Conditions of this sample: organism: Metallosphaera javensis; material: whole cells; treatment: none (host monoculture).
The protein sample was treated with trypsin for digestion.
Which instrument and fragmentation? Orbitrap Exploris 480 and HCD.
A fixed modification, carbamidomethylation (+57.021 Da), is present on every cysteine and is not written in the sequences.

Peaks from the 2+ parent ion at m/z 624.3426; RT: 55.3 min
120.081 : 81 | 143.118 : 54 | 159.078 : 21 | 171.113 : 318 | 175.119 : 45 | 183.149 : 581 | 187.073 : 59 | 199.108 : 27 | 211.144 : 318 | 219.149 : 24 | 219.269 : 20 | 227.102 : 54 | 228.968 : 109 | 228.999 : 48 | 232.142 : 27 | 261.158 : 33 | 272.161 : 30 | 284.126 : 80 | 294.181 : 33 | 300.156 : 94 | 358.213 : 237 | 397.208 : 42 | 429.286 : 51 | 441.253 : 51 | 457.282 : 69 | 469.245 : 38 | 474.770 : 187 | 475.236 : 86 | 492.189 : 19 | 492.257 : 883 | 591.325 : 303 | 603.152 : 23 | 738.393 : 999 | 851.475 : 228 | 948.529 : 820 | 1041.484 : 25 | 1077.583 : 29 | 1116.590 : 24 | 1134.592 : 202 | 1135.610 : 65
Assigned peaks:
175.119  y1
232.142  y2
492.257  y4
591.325  y5
738.393  y6
851.475  y7
948.529  y8
474.770  y8^2
1077.583  y9
1134.592  y10
171.113  b2
300.156  b3
397.208  b4
475.236  y4-NH3
1116.590  y10-H2O
143.118  a2
272.161  a3
159.078  int GE-CO
183.149  int PI-CO
187.073  int GE
199.108  int EP-CO
211.144  int PI
227.102  int EP
261.158  int IF
284.126  int GEP
358.213  int PIF
457.282  int PIFV
120.081  imm(F)
Leading candidate: IGEPIFVPYGR, near certain
Modified residues: none
Chemical formula: C60H90N14O15
Calculated monoisotopic mass: 1246.6710 Da
Matched intensity: 92%
Bond coverage: 9 of 10
Observed mass: 1246.671 Da
Stretches of unproven order: P8-Y9